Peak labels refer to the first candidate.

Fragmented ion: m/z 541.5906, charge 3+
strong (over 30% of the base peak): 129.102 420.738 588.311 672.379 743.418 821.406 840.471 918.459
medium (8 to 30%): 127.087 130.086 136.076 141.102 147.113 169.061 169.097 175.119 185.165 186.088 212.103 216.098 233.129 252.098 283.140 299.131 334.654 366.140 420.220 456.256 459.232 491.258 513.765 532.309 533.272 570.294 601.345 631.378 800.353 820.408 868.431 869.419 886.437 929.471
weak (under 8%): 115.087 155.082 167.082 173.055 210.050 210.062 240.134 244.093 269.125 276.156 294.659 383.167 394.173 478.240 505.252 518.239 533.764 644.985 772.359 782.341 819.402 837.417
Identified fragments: 169.061 -> b2-NH3, 175.119 -> y1, 186.088 -> b2, 283.140 -> APN internal, 294.659 -> y6++, 366.140 -> b4-H2O, 420.220 -> y4, 491.258 -> y5, 570.294 -> y6-H2O, 588.311 -> y6, 772.359 -> y8-NH3, 868.431 -> y9-H2O, 869.419 -> y9-NH3, 886.437 -> y9
Rank 1: ANN(-17.03)TAPNAPSNPATGSR
Confidence: 15%
Lower-ranked matches: ANNTAPN(-17.03)APSNPATGSR 15%; ANNTAPNAPSN(-17.03)PATGSR 10%
Observed mass: 1621.750 Da

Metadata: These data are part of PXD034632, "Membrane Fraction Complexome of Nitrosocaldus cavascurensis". The biological material was derived from Candidatus Nitrosocaldus cavascurensis. Conditions of this sample: material: cell membrane fraction; medium: freshwater medium with 1 mM ammonium chloride and 1 mM pyruvate; setting: bioreactor batch culture at 68 °C, pH 7.0; extract: n-dodecyl-beta-D-maltoside solubilized membrane proteins, blue-native PAGE gel bands. The sample was digested using trypsin. Data were collected on Q Exactive HF. Fragment peaks have been charge-reduced to 1+ wherever their charge could be determined.